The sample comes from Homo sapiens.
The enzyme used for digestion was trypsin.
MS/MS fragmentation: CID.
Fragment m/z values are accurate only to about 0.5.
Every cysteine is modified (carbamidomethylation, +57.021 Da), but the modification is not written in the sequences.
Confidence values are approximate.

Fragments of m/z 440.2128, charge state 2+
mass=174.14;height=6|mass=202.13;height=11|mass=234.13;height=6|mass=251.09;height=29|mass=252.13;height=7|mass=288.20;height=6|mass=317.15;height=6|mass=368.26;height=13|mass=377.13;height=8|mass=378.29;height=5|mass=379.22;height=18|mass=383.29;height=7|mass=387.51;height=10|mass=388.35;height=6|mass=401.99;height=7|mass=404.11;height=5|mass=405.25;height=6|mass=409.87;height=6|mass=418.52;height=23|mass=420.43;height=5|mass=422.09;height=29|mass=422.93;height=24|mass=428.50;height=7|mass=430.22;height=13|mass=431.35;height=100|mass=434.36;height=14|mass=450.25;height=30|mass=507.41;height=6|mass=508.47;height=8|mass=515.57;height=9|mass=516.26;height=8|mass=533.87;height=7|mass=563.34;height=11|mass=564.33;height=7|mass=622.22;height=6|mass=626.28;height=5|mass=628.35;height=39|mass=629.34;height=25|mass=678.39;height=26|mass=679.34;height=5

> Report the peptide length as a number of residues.
Peptide length = 8 residues.

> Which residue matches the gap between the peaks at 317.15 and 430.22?
Spacing 113.07 -> leucine or isoleucine (L/I), residue mass 113.08.

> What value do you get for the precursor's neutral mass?
In daltons, 878.411, from (m/z − 1.00728) × 2.

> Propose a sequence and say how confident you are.
NSDISSTR
Confidence: 95%
Next best: none in contention

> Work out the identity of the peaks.
174.14 -> a_2, 202.13 -> b_2, 317.15 -> b_3, 383.29 -> y_7²⁺, 430.22 -> b_4, 431.35 -> precursor-H2O²⁺, 450.25 -> y_4, 563.34 -> y_5, 678.39 -> y_6, 679.34 -> y_6+i

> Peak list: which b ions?
b2, b3 and b4.